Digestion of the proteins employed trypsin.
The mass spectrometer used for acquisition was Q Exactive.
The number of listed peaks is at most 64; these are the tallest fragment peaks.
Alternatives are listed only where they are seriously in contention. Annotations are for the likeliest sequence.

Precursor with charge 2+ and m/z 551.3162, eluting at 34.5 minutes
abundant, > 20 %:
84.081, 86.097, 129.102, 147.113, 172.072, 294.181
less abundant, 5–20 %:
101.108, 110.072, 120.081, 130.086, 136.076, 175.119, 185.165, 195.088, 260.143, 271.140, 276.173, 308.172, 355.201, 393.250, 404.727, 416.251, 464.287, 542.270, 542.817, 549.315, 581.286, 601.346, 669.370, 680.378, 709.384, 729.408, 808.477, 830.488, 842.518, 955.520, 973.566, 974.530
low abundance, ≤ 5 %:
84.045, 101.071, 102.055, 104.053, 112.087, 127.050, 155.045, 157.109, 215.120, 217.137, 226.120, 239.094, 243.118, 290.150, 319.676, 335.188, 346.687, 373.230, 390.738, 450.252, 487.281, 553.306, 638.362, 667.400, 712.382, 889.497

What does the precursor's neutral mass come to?
The neutral mass is 1100.618 Da, from (m/z − 1.00728) × 2.

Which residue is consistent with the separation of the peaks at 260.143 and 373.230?
The distance between the peaks is 113.087, which fits the residue mass of leucine or isoleucine (L/I), 113.084.

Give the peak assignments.
| m/z | ion |
|---|---|
| 129.102 | y1-18 |
| 84.081 | K-17 immonium |
| 147.113 | y1 |
| 294.181 | y2 |
| 86.097 | L/I immonium |
| 130.086 | y1-17 |
| 110.072 | H immonium |
| 120.081 | F immonium |
| 101.108 | a1 |
| 601.346 | y5 |
| 404.727 | b7(2+) |
| 464.287 | y4 |
| 729.408 | y6 |
| 709.384 | b6 |
| 955.520 | b8 |
| 260.143 | b2 |
| 308.172 | int HAV |
| 276.173 | y2-18 |
| 393.250 | y3 |
| 319.676 | b5(2+) |
| 104.053 | M immonium |
| 712.382 | y6-17 |
| 101.071 | Q immonium |
| 373.230 | b3 |
| 243.118 | b2-17 |
| 84.045 | Q-17 immonium |

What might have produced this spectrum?
KMIQHAVFK [high, 99%]

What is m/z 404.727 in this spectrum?
Ion b7(2+) is the peak at m/z 404.727: the first 7 residues (KMIQHAV), charge 2+.

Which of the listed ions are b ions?
b2, b3, b5, b6, b7 and b8.

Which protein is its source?
Signal recognition particle subunit SRP54 (SRP54, P61011, Homo sapiens), residues 73 to 81 (not unique: other genes encoding it, 3).